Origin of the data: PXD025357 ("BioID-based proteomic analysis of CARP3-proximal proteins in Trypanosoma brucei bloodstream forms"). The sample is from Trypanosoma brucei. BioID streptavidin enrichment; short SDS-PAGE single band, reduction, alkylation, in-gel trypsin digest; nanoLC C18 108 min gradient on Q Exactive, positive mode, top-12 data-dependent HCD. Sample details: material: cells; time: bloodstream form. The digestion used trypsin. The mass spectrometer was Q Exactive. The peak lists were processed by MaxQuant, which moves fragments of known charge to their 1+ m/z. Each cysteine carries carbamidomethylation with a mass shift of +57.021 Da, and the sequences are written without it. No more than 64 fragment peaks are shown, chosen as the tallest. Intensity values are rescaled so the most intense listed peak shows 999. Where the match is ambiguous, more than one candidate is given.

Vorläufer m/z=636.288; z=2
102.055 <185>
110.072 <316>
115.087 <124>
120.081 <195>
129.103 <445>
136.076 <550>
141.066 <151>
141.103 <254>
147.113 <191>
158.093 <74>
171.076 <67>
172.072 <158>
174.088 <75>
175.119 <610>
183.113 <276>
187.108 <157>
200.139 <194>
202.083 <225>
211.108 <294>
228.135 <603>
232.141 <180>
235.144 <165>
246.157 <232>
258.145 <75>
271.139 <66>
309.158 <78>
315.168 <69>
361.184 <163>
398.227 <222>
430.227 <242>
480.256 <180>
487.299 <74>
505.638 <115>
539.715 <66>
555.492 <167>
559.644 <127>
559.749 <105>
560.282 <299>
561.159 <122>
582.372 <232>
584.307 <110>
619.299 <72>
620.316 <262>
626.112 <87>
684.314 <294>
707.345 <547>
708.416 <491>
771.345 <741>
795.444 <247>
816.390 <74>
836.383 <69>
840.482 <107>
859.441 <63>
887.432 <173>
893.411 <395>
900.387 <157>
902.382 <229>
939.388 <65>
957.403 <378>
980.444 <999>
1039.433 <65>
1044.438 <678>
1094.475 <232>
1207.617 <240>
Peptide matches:
1. INSGESGM[Oxidation]TFGR - 0.99
Cleavages seen: 8 of 11
From protein: Eukaryotic translation initiation factor 5B (28H13.240, Q586X2)
Position in protein: 775-786
Taxon: Trypanosoma brucei
Observed mass: 1270.561 Da
Stretches of unproven order: I1-N2, G7-M8, T9-F10
Explained peaks:
175.12 y1
232.14 y2
480.26 y4
684.31 y6
771.35 y7
900.39 y8
957.40 y9
1044.44 y10
228.14 b2
315.17 b3
158.09 y1-NH3
620.32 y6-CH4SO
707.35 y7-CH4SO
893.41 y9-CH4SO
980.44 y10-CH4SO
211.11 b2-NH3
200.14 a2
102.06 E immonium
120.08 F immonium